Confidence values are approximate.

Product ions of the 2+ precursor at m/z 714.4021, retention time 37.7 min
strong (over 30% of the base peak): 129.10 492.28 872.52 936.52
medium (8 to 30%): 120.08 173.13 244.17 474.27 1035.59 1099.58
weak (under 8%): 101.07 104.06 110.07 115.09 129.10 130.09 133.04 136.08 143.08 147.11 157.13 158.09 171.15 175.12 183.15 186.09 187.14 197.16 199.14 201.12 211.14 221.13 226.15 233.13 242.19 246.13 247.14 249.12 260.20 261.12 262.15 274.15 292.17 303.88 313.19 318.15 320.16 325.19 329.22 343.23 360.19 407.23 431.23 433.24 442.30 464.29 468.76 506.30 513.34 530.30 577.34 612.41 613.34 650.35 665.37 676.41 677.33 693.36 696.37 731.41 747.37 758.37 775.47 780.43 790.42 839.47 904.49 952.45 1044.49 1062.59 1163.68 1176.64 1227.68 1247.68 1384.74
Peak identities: y1 = 147.11, y2 = 260.20, y3 = 407.23, y4 = 506.30, y5 = 577.34, y6 = 676.41, y7 = 839.47, y8 = 936.52, y8++ = 468.76, y9 = 1099.58, y10 = 1227.68, b2 = 201.12, b3 = 329.22, b4 = 492.28, y1-H2O = 129.10, y1-NH3 = 130.09, y2-H2O = 242.19, y3-CH4SO = 343.23, y4-CH4SO = 442.30, y5-CH4SO = 513.34, y6-CH4SO = 612.41, y7-CH4SO = 775.47, y8-CH4SO = 872.52, y9-CH4SO = 1035.59, y10-CH4SO = 1163.68, b4-H2O = 474.27, b8-H2O = 904.49, a2 = 173.13, a4 = 464.29, int AVM(+15.99) = 318.15, int PYV = 360.19, int PYVA = 431.23, int YVAV = 433.24, int PYVAV = 530.30, int PYVAVM(+15.99) = 677.33, Y immonium = 136.08
First choice: SLKYPYVAVM(+15.99)LK, probability 99%
Mods: oxidation on M10 | Share of listed intensity explained: 71% | Backbone bonds with an ion: 10 of 11 | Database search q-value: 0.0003 | Source protein: COMM domain-containing protein 6 (COMMD6, Q7Z4G1)

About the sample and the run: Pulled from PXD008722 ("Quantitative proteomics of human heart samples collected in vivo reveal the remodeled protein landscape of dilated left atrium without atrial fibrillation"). The sample was prepared from Homo sapiens. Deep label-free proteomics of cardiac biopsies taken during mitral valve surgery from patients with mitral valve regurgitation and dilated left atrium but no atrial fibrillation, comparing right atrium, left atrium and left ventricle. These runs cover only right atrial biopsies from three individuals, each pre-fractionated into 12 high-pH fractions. Recorded for this sample: material: right atrium biopsy; clinical group: mitral valve regurgitation; fraction: 6. For digestion, trypsin was used. Fragment spectra were generated by HCD and measured on Q Exactive.